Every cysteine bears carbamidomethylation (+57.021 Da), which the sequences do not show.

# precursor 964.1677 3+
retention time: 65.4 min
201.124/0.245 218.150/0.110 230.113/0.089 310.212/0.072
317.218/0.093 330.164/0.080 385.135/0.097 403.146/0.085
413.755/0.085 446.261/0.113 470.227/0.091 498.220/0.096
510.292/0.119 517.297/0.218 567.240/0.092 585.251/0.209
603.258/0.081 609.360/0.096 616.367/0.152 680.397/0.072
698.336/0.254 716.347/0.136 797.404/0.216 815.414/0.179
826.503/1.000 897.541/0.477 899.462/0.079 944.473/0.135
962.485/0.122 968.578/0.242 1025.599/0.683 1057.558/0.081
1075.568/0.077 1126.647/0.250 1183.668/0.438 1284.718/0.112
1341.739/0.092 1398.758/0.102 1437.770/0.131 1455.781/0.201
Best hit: SLEGTDLVFITAGMGGGTGTGAAPIVAEVAK
How sure: very high
Share of listed intensity explained: 95% | Cleavages seen: 22 of 30 | Protein match: Cell division protein FtsZ (ftsZ, P73456) | Protein's organism: Synechocystis sp. | Order not fixed by the main ion series: S1-L2, G4-D6, T11-M14, P24-I25, A30-K31
Ions assigned:
201.124/0.245 [b2] 218.150/0.110 [y2] 230.113/0.089 [internal TAG] 310.212/0.072 [internal PIV]
317.218/0.093 [y3] 330.164/0.080 [b3] 385.135/0.097 [unassigned] 403.146/0.085 [internal EGTD]
413.755/0.085 [y8 2+] 446.261/0.113 [y4] 470.227/0.091 [b5-H2O] 498.220/0.096 [unassigned]
510.292/0.119 [internal PIVAE] 517.297/0.218 [y5] 567.240/0.092 [unassigned] 585.251/0.209 [b6-H2O]
603.258/0.081 [b6] 609.360/0.096 [internal PIVAEV] 616.367/0.152 [y6] 680.397/0.072 [unassigned]
698.336/0.254 [b7-H2O] 716.347/0.136 [b7] 797.404/0.216 [b8-H2O] 815.414/0.179 [b8]
826.503/1.000 [y8] 897.541/0.477 [y9] 899.462/0.079 [y21-H2O 2+] 944.473/0.135 [b9-H2O]
962.485/0.122 [b9] 968.578/0.242 [y10] 1025.599/0.683 [y11] 1057.558/0.081 [b10-H2O]
1075.568/0.077 [b10] 1126.647/0.250 [y12] 1183.668/0.438 [y13] 1284.718/0.112 [y14]
1341.739/0.092 [y15] 1398.758/0.102 [y16] 1437.770/0.131 [y17-H2O] 1455.781/0.201 [y17]

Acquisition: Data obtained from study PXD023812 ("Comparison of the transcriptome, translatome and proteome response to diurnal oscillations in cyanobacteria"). This sample is of Synechocystis sp. PCC 6803 substr. GT-I origin. The sample: strain: PCC 6803 substrain GT-I; material: cells; medium: BG-11; setting: turbidostat photobioreactor, artificial day-night light regime, 7% CO2. Digested with trypsin. The instrument in this experiment was Q Exactive HF; ions were fragmented by HCD.